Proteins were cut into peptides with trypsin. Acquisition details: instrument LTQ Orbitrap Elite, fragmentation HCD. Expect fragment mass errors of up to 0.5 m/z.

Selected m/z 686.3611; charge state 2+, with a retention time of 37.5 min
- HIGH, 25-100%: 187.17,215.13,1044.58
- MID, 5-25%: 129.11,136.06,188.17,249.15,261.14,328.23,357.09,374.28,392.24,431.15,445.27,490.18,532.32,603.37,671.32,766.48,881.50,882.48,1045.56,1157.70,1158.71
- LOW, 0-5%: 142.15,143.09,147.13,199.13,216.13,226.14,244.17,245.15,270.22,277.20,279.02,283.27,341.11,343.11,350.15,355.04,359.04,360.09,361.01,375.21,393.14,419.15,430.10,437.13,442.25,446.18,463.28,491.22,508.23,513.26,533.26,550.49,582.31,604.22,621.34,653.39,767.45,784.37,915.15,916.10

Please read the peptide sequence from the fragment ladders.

For precursor m/z 686.3611 and charge 2+: neutral mass 1370.708 Da.

y series, read from the C-terminus, beginning at water plus a proton (19.018):
y1 147.13: +128.11 = K/Q
y2 261.14: +114.01 = N
y3 374.28: +113.14 = L/I
y4 445.27: +70.99 = A
y5 532.32: +87.05 = S
y6 603.37: +71.05 = A
y7 766.48: +163.11 = Y
y8 881.50: +115.02 = D
y9 1044.58: +163.08 = Y
y10 1157.70: +113.12 = L/I
Interval from the last y ion to the full peptide (MH+): 214.01 = a gap that may be D + V, or L/I + T (this step gives no order)

b ladder, starting at 1.007 for a proton, read from the N-terminus:
b2 215.13: +214.12 = a gap that may be D + V, or L/I + T (this step gives no order)
b3 328.23: +113.10 = L/I

The steps fix [gap 214.12]LYDYASALN(K/Q), where a mass stands for residues that they leave open. Each L may be isoleucine.

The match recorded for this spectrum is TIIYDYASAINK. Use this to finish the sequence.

TI accounts for the 214.12 gap (calc. 214.132).
The peptide's calculated mass is 1370.708 Da.

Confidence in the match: almost certain, 99%
Matched peaks:
y1	147.13
y2	261.14
y3	374.28
y4	445.27
y5	532.32
y6	603.37
y7	766.48
y8	881.50
y9	1044.58
y10	1157.70
b2	215.13
b3	328.23
y1-H2O	129.11
y2-NH3	244.17
a2	187.17
a4	463.28
imm Y	136.06
y3 iso1	375.21
y4 iso1	446.18
y5 iso1	533.26
y6 iso1	604.22
y7 iso1	767.45
y8 iso1	882.48
y9 iso1	1045.56
y10 iso1	1158.71